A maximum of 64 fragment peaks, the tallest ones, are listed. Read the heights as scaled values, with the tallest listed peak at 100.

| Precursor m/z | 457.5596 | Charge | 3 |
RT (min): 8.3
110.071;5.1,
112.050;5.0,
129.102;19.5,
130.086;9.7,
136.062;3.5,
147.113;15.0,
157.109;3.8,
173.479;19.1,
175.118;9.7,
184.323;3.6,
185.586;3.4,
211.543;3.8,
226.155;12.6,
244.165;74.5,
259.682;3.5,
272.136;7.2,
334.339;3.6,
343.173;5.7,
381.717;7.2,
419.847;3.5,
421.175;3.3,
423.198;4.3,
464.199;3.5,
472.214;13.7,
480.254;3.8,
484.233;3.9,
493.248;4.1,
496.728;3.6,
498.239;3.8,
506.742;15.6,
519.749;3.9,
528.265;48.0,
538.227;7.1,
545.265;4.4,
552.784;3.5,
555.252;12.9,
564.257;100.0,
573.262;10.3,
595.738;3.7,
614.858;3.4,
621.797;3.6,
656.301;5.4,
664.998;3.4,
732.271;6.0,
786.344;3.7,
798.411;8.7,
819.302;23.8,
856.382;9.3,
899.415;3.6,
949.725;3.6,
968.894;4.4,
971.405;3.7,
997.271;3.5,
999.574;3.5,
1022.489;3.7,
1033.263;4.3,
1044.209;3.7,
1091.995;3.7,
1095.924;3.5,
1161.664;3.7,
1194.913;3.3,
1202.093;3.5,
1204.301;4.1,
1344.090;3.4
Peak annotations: {"y1": 147.113, "y2": 244.165, "y7": 798.411, "b3": 343.173, "b4": 472.214, "b5": 573.262, "b8": 856.382, "b9 2+": 506.742, "b10 2+": 564.257, "y1-H2O": 129.102, "y1-NH3": 130.086, "y2-H2O": 226.155, "b5-H2O": 555.252, "a5": 545.265, "int(DR)": 272.136}
Match: RGEETPADRDPK (0.99)
Intensity explained: 53%
Bonds covered: 7 of 11
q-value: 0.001
Source protein: AIPR family protein (K1I37_00380, T0D786)
Species: Alicyclobacillus acidoterrestris
Precursor neutral mass: 1369.657 Da
Order not shown by the fragments: R1-E3, P6-D8

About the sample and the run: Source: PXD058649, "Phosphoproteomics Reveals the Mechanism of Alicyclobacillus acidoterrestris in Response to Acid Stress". Species of origin: Alicyclobacillus acidoterrestris. Experimental condition: material: cells; medium: AAM medium. Protein cleavage by trypsin. MS/MS on Q Exactive HF, fragmentation by HCD.